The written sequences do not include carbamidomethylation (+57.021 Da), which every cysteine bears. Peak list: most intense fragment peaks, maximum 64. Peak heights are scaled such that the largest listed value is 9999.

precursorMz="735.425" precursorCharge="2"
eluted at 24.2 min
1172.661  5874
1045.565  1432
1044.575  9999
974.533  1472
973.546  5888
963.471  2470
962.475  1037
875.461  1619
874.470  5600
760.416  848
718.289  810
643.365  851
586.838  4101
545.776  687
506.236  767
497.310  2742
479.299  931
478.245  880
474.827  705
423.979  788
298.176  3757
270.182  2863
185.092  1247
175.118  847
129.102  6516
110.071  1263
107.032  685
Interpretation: (ac)-AAIKAVNSKAEVAR
Estimated confidence: very strong, 99%
Formula: C63H112N20O20 | Calculated monoisotopic mass: 1468.8362 Da | Intensity explained: 67% | Organism: Homo sapiens | Neutral mass: 1468.835 Da
Ion assignments: 175.118 is y1, 760.416 is y7, 874.470 is y8, 973.546 is y9, 1044.575 is y10, 1172.661 is y11, 586.838 is y11++, 185.092 is b2, 298.176 is b3, 497.310 is b5, 479.299 is b5-H2O, 270.182 is a3

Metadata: organism=Homo sapiens. Proteolysis: trypsin. For these spectra the fragmentation method was HCD.